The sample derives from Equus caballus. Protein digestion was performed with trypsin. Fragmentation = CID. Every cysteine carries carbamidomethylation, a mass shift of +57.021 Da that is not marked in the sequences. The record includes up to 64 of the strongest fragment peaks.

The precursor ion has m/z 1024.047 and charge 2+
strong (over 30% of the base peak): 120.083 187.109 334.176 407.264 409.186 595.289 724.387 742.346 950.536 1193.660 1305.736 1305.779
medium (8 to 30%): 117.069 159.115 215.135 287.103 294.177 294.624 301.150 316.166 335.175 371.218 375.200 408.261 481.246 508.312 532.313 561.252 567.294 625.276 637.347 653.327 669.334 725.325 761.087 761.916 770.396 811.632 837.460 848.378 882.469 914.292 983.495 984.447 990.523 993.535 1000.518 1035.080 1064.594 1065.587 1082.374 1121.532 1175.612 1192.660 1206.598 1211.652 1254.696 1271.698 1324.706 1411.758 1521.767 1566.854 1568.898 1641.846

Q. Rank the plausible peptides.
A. SVFFNFIQNLLSETIFK (confidence 0.99)

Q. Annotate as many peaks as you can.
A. 294.18 is y2, 407.26 is y3, 508.31 is y4, 637.35 is y5, 724.39 is y6, 837.46 is y7, 1064.59 is y9, 1192.66 is y10, 1305.74 is y11, 1566.85 is y13, 187.11 is b2, 334.18 is b3, 481.25 is b4, 595.29 is b5, 742.35 is b6, 983.50 is b8, 1175.61 is y10-NH3, 316.17 is b3-H2O, 725.33 is b6-NH3, 1521.77 is b13-H2O, 159.12 is a2, 567.29 is a5, 375.20 is internal NFI, 409.19 is internal FFN, 120.08 is Imm-F